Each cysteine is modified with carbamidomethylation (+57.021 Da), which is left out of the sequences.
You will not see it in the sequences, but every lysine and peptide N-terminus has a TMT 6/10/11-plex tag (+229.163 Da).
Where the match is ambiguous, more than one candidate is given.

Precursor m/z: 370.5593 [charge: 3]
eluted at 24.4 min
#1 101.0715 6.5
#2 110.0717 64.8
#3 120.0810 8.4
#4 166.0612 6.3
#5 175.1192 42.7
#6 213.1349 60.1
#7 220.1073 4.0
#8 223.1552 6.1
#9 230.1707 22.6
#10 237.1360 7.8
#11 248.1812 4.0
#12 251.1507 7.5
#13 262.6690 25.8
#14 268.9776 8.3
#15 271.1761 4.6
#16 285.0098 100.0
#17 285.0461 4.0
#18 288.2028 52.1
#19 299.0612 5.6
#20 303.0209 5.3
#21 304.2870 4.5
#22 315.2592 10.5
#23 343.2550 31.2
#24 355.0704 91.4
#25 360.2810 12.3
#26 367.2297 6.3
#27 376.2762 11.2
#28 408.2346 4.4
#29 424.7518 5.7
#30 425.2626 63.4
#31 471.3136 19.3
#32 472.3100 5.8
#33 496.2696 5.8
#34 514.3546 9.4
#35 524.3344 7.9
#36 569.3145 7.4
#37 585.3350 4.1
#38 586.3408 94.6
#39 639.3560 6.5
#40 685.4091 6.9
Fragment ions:
175.1192 → y1
288.2028 → y2
425.2626 → y3
213.1349 → y3^2
524.3344 → y4
262.6690 → y4^2
639.3560 → y5
343.2550 → b1
471.3136 → b2
586.3408 → b3
685.4091 → b4
271.1761 → y2-NH3
408.2346 → y3-NH3
569.3145 → b3-NH3
315.2592 → a1
223.1552 → int. HL-CO
237.1360 → int. VH
251.1507 → int. HL
101.0715 → imm Q
110.0717 → imm H
230.1707 → intact tag
Possible identities:
1. IQDVHLR	very strong
Modifications: only the fixed ones
Theoretical neutral mass: 1108.6556 Da
Precursor error: +0.4 ppm
Bonds covered: 6 of 6
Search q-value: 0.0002
Stretches of unproven order: none

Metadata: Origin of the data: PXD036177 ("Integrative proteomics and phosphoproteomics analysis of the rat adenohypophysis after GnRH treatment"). organism=Rattus norvegicus. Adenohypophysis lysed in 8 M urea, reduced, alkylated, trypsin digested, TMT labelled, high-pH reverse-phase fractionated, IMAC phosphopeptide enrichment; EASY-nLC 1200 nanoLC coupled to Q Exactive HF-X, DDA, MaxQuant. Sample conditions: material: adenohypophysis; multiplexed conditions: negative control and GnRH (gonadorelin) treated. Protein digestion was performed with trypsin. Acquired with HCD fragmentation.